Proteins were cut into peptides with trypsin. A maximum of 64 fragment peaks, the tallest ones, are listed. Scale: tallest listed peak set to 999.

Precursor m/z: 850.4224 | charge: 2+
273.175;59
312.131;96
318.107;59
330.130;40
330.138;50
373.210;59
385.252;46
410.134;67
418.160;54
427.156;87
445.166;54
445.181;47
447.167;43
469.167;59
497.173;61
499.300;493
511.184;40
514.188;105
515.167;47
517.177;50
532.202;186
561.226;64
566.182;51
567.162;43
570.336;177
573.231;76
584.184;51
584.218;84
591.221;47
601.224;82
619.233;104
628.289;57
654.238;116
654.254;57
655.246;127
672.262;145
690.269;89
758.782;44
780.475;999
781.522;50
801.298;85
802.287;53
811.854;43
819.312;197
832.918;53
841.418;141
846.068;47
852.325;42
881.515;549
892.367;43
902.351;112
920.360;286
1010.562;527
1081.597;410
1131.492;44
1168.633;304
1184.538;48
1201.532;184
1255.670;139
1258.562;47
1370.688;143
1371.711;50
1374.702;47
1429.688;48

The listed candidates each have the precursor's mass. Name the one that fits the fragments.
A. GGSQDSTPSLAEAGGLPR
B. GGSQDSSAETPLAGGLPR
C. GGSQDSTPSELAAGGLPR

Answer B: GGSQDSSAETPLAGGLPR. How many b and y ions match? 11 for A, 19 for B and 11 for C.

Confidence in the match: 99%
Fragment matches: 385.252 y3; 499.300 y5; 570.336 y6; 780.475 y8; 881.515 y9; 1010.562 y10; 1081.597 y11; 1168.633 y12; 1255.670 y13; 1370.688 y14; 330.138 b4; 445.166 b5; 532.202 b6; 619.233 b7; 690.269 b8; 819.312 b9; 920.360 b10; 1201.532 b13; 1258.562 b14; 312.131 b4-H2O; 427.156 b5-H2O; 514.188 b6-H2O; 515.167 b6-NH3; 601.224 b7-H2O; 672.262 b8-H2O; 801.298 b9-H2O; 802.287 b9-NH3; 902.351 b10-H2O; 892.367 a10; 841.418 p-H2O++; 418.160 int(SQDS)